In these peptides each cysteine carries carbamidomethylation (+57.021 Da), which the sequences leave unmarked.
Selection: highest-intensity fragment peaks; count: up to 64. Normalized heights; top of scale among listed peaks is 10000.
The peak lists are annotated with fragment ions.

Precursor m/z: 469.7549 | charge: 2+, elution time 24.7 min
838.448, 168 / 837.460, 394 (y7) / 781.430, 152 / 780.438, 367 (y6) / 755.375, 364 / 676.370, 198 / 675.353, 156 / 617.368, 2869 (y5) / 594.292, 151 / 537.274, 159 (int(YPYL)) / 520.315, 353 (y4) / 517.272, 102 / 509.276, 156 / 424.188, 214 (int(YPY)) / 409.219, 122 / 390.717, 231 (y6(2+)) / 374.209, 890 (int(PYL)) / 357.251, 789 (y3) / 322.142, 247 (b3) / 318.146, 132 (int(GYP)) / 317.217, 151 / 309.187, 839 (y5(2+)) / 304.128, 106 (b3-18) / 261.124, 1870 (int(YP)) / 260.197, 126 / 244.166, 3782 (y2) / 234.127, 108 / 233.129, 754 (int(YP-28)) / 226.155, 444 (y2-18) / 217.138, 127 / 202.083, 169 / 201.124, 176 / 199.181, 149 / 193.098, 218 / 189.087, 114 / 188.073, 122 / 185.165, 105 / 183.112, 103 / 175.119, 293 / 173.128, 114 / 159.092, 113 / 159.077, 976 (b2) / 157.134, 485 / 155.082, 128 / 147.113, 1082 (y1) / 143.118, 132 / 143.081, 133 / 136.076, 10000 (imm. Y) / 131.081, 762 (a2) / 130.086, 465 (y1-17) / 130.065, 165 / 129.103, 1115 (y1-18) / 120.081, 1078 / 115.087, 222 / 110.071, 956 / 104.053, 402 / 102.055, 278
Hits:
#1 TGYPYLPK: 0.99
Elemental formula: C46H67N9O12
Calculated mass: 937.4909 Da
Mass error: +4.6 ppm
Matched intensity: 79%
Order not fixed by the main ion series: none

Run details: Sample conditions: organism: Plasmodium falciparum; strain: NF54; extract: streptavidin pull-down of biotinylated proteins; method: nanoLC-MS/MS Orbitrap Exploris 480 DDA positive mode. Proteolytic enzyme: trypsin. How were the ions fragmented? By HCD.